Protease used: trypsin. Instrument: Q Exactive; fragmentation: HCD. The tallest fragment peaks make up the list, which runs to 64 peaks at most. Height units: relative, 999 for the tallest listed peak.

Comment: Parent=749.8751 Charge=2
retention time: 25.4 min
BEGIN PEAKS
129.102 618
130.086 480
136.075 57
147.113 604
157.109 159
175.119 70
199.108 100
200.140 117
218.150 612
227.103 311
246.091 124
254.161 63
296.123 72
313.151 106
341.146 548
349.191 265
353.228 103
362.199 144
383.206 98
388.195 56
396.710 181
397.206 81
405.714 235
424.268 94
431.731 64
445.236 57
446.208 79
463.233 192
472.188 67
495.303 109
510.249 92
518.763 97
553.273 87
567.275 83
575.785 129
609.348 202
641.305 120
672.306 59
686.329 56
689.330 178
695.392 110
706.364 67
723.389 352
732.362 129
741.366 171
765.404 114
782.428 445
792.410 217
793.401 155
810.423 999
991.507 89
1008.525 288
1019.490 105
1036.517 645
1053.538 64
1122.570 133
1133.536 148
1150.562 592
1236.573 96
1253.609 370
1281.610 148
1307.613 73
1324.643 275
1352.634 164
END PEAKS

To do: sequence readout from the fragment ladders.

At charge 2+, a precursor m/z of 749.8751 gives a neutral mass of 1497.736 Da.

Stepping through the y ions from the C-terminus, beginning from water plus a proton (19.018):
y1 147.113: +128.095 = K
y2 218.150: +71.037 = A
y3 349.191: +131.041 = M
y4 463.233: +114.042 = N
y6 689.330: +226.097 = tentatively E + P, order unknown
Beyond the last y ion, up to the whole peptide (MH+): 809.41 = residues not identified by this step

b series from the N-terminal end, starting value H+ (1.007):
b2 254.161: +253.154 = tentatively P + R, order unknown
b3 353.228: +99.067 = V
b4 424.268: +71.040 = A
b5 495.303: +71.035 = A
b6 609.348: +114.045 = N
b7 723.389: +114.041 = N
b8 810.423: +87.034 = S
b10 1036.517: +226.094 = tentatively E + P, order unknown
b11 1150.562: +114.045 = N
b12 1281.610: +131.048 = M
b13 1352.634: +71.024 = A
From the last b ion to the whole peptide (MH+, less water): 128.10 = K

That gives [gap 253.154]VAANNS[gap 226.094]NMAK; these steps do not settle the rest.

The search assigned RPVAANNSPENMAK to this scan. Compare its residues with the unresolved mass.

- RP: calculated 253.154, observed 253.154
- PE: calculated 226.095, observed 226.094
Whole peptide: calculated 1497.736 Da, measured 1497.736.

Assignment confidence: 0.99
What each peak is: 129.102 = y_1-H2O, 130.086 = y_1-NH3, 147.113 = y_1, 199.108 = internal PE-CO, 200.140 = y_2-H2O, 218.150 = y_2, 227.103 = internal PE, 246.091 = internal NM, 254.161 = b_2, 341.146 = internal PEN, 349.191 = y_3, 353.228 = b_3, 362.199 = b_7^2, 396.710 = b_8-H2O^2, 397.206 = b_8-NH3^2, 405.714 = b_8^2, 424.268 = b_4, 445.236 = b_9-H2O^2, 446.208 = y_4-NH3, 463.233 = y_4, 472.188 = internal PENM, 495.303 = b_5, 510.249 = b_10-NH3^2, 518.763 = b_10^2, 567.275 = b_11-NH3^2, 575.785 = b_11^2, 609.348 = b_6, 641.305 = b_12^2, 672.306 = y_6-NH3, 689.330 = y_6, 695.392 = a_7, 706.364 = b_7-NH3, 723.389 = b_7, 741.366 = precursor-NH3^2, 782.428 = a_8, 792.410 = b_8-H2O, 793.401 = b_8-NH3, 810.423 = b_8, 1008.525 = a_10, 1019.490 = b_10-NH3, 1036.517 = b_10, 1122.570 = a_11, 1133.536 = b_11-NH3, 1150.562 = b_11, 1253.609 = a_12, 1281.610 = b_12, 1324.643 = y_13-H2O, 1352.634 = b_13